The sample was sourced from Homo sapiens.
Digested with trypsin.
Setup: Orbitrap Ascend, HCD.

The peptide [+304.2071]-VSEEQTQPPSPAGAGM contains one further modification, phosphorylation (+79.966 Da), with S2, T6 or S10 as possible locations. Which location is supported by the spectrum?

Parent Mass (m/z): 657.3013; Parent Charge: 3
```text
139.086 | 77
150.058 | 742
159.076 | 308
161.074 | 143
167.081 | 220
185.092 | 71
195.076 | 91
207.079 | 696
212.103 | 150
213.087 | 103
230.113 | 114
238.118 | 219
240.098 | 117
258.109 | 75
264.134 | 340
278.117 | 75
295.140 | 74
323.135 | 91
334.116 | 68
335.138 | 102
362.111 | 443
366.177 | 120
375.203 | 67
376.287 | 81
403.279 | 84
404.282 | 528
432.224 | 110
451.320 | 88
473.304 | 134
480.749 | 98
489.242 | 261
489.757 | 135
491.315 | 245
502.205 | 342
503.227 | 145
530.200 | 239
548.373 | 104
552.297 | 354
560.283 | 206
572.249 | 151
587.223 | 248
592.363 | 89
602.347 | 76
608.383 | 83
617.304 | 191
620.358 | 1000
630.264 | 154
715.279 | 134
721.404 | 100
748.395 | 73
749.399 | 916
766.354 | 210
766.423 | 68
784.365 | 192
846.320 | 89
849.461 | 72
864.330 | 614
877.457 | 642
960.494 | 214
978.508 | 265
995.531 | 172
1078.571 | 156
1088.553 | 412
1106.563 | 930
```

The ion evidence from y9 at 864.330, b6 at 978.508 and b7 at 1106.563 matches a modified S10 and not a modification on T6. Supporting ion data: b3 at 620.358, b4 at 749.399 and b7 at 1106.563. Fit: S10, not S2. With the modification at S10, the peptide reads [+304.2071]-VSEEQTQPPS[+79.9663]PAGAGM.

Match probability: 99%
Fragment assignments:
150.058: y1
207.079: y2
278.117: y3
335.138: y4
503.227: y6
864.330: y9
404.282: b1
491.315: b2
620.358: b3
749.399: b4
877.457: b5
978.508: b6
1106.563: b7
572.249: y7-H3PO4
766.354: y9-H3PO4
846.320: y9-H2O
473.304: b2-H2O
602.347: b3-H2O
960.494: b6-H2O
1088.553: b7-H2O
376.287: a1
592.363: a3
721.404: a4
849.461: a5
1078.571: a7
212.103: int(QT-H2O)
230.113: int(QT)
240.098: int(EQ-H2O)
258.109: int(EQ)
362.111: int(PPS[+79.9663])
530.200: int(PPS[+79.9663]PA)
587.223: int(PPS[+79.9663]PAG)